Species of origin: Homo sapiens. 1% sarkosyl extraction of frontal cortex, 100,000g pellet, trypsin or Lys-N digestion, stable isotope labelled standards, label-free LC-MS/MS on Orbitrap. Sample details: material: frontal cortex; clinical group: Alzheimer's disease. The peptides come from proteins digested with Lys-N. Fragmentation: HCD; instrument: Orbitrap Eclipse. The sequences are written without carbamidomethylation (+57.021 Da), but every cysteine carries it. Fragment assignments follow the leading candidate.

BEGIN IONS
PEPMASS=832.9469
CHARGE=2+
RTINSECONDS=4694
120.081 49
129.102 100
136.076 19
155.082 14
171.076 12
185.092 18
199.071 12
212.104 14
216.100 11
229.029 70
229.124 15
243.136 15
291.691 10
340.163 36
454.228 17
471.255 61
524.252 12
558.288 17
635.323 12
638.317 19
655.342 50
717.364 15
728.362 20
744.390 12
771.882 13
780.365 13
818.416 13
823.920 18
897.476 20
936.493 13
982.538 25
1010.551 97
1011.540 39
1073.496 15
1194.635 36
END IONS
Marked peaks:
471.255	y4
558.288	y5
655.342	y6
1010.551	b10
1194.635	b12
243.136	y2-NH3
454.228	y4-NH3
638.317	y6-NH3
340.163	internal PNQ
First choice: KPVEISADGLPSPNQL (highly likely, 90%)
Formula: C73H121N19O25
Explained intensity: 37%
Backbone bonds with an ion: 3 of 15
Source protein: 1-phosphatidylinositol 4,5-bisphosphate phosphodiesterase gamma-1 (PLCG1, P19174)
Location: 440-455
Taxon: Homo sapiens
Order not shown by the fragments: K1-L10, P13-L16